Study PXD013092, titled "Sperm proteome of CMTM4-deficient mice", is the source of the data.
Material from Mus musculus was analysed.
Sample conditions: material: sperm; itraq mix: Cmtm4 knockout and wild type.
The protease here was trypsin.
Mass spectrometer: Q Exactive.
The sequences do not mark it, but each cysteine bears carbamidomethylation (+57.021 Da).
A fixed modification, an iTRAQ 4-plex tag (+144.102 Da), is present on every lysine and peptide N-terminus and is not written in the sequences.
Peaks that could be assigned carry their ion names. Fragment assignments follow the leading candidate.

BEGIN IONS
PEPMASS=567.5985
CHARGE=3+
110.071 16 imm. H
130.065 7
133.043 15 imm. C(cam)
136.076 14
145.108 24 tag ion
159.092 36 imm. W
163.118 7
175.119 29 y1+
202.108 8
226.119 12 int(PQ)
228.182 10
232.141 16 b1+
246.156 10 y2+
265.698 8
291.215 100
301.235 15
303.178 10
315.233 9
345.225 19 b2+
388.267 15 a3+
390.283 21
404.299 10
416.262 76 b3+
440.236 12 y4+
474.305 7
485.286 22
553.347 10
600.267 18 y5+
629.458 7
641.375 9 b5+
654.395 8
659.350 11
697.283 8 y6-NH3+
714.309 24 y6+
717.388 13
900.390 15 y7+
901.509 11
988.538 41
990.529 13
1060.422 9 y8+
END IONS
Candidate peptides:
1. SIAPQCWNCGHAR: 0.99
Calculated mass: 1699.7793 Da | Intensity explained: 50% | Bond coverage: 10 of 12 | Organism: Mus musculus | Observed mass: 1699.774 Da | Residues the ladder does not order: P4-Q5, G10-H11